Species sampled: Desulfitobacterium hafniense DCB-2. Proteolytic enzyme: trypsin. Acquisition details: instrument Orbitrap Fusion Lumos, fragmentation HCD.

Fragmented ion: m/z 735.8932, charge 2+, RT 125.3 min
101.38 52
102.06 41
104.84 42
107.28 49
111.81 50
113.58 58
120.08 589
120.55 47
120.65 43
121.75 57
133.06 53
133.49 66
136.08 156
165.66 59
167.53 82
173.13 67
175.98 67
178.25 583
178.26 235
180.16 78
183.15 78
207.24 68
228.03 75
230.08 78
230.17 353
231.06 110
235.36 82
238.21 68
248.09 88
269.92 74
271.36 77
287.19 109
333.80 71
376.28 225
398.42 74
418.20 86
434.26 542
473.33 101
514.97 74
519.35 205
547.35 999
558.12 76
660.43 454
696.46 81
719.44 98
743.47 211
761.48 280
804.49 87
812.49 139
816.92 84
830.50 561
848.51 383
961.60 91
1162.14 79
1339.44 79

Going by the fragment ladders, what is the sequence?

The 2+ precursor at m/z 735.8932 corresponds to a neutral mass of 1469.772 Da.

b ladder, read from the N-terminal end, beginning with a proton (1.007):
b1 287.19: +286.18 = G with the terminal +229.16
b2 434.26: +147.07 = F
b3 547.35: +113.09 = L/I
b4 660.43: +113.08 = L/I
b5 761.48: +101.05 = T
b6 848.51: +87.03 = S
b7 961.60: +113.09 = L/I
Difference between MH+ less water and the last b ion: 491.17 = a gap of unknown composition

Reading, N- to C-terminus: (tmt)-GFLLTSL[491.17 Da] (unresolved stretches are given as masses). Any L could be I.

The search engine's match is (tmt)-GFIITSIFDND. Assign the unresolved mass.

491.17: FDND, 491.165 by calculation
Its calculated mass is 1469.761 Da, and the precursor gives 1469.772.

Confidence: 99%
Fragment assignments:
* 248.09 = y2
* 287.19 = b1
* 434.26 = b2
* 547.35 = b3
* 660.43 = b4
* 761.48 = b5
* 848.51 = b6
* 961.60 = b7
* 230.08 = y2-H2O
* 231.06 = y2-NH3
* 743.47 = b5-H2O
* 830.50 = b6-H2O
* 519.35 = a3
* 120.08 = immonium F
* 230.17 = intact tag